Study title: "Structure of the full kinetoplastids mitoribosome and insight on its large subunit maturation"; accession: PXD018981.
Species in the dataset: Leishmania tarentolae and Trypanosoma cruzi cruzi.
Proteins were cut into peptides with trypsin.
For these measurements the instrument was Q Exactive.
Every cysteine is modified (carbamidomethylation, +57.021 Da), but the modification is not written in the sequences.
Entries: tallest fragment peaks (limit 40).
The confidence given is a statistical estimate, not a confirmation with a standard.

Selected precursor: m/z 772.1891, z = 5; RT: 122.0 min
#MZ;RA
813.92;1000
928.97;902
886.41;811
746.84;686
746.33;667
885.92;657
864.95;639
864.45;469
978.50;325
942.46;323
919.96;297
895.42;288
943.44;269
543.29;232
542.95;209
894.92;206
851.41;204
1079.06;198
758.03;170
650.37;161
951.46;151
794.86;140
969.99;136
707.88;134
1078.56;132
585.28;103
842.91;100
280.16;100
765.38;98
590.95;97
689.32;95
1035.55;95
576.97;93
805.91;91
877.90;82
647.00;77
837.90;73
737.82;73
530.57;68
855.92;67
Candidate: HSIVEQTAMQHNDPLSLVETPDDQLDREELRLK - 0.90
Mods: none
Molecular formula: C163H266N48O58S
Intensity explained: 84%
Backbone bonds with an ion: 10 of 32
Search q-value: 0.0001
Ion assignments: 650.37 is y10++, 707.88 is y11++, 813.92 is y13++, 542.95 is y13+++, 864.45 is y14++, 928.97 is y15++, 978.50 is y16++, 1078.56 is y18++, 746.33 is b13++, 794.86 is b14++, 851.41 is b15++, 894.92 is b16++, 951.46 is b17++, 919.96 is y15-H2O++, 969.99 is y16-NH3++, 737.82 is b13-NH3++, 885.92 is b16-H2O++, 886.41 is b16-NH3++, 942.46 is b17-H2O++, 543.29 is y13+++ isotope, 746.84 is b13++ isotope, 864.95 is y14++ isotope, 895.42 is b16++ isotope, 1079.06 is y18++ isotope